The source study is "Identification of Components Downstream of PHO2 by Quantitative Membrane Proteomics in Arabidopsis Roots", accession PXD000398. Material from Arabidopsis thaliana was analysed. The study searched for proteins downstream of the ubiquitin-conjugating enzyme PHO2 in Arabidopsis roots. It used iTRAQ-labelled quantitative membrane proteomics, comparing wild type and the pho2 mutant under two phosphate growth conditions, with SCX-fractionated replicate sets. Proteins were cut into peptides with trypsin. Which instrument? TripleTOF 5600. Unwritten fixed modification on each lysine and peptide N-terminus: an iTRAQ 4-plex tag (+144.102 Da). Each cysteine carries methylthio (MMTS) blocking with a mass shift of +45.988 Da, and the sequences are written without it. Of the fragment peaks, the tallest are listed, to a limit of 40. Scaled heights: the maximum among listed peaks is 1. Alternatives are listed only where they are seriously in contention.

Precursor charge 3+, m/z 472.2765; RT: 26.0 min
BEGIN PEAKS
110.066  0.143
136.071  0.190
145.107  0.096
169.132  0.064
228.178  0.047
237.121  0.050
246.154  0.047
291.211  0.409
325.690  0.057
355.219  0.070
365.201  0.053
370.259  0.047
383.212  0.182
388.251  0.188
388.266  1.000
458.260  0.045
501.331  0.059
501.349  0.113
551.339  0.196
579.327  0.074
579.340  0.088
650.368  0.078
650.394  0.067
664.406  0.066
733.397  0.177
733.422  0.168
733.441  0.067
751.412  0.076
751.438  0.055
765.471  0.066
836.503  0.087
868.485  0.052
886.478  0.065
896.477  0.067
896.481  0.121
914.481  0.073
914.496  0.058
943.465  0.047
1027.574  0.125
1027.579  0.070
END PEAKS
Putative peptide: THPVATYLPK (high, 99%)
Chemical formula: C61[13C]6H107N15[15N]2O16
Intensity explained: 63%
Bonds covered: 8 of 9
Order taken from the database: P3-V4
What each peak is:
- 388.27: y(2)
- 291.21: y(1)
- 551.34: a(4)
- 383.21: b(2)
- 733.42: b(6)-H2O
- 1027.57: b(8)
- 501.35: y(3)
- 579.34: b(4)
- 836.50: y(6)
- 650.37: b(5)
- 751.41: b(6)
- 914.48: b(7)
- 355.22: a(2)
- 896.48: b(7)-H2O
- 664.41: y(4)
- 765.47: y(5)
- 325.69: b(5)^2
- 365.20: b(2)-H2O
- 246.15: b(1)